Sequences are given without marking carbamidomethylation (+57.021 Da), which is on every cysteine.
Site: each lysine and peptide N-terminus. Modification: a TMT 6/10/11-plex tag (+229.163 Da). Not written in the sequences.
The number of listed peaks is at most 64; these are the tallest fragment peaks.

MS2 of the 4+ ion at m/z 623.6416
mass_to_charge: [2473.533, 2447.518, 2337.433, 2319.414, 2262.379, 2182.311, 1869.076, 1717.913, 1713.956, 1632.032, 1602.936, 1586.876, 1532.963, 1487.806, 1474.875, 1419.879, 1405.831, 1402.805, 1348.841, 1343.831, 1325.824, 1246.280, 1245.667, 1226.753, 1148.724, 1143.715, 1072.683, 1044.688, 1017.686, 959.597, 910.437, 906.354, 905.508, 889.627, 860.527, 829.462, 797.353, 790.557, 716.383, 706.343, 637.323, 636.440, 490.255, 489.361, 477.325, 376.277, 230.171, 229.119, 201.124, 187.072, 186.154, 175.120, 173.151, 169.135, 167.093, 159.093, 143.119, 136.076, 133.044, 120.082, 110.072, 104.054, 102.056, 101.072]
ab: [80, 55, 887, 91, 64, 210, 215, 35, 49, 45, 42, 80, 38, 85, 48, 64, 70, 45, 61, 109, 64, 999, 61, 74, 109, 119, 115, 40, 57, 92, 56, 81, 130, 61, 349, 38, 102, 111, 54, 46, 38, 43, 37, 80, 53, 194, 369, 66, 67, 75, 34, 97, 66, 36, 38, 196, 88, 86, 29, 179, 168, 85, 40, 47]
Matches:
1. TGKDVLATVMQVGKK: secure, 99%
Intensity explained: 45%
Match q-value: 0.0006
Order not fixed by the main ion series: T1-D4, T8-V9, G13-K14
Peak annotations:
prec²⁺: 1246.28
intact tag: 230.17
b4: 860.53
y1: 376.28
b7: 1143.72
b6: 1072.68
y3: 790.56
b9: 1343.83
y6: 1148.72
b5: 959.60
imm M: 104.05
b8-H2O: 1226.75
y9: 1419.88
b9-H2O: 1325.82
y8: 1348.84
y4: 889.63
y5: 1017.69
b10: 1474.88
imm Q: 101.07
y11: 1632.03
b11: 1602.94
a6: 1044.69
y10: 1532.96

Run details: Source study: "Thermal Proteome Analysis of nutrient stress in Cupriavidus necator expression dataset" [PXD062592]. The biological material was derived from Cupriavidus necator H16. Conditions of this sample: strain: H16; material: cells. The proteins were cleaved with trypsin. The mass spectrometer was Q Exactive. Multiply charged fragments may be listed at their singly charged m/z, since the data were charge-deconvoluted.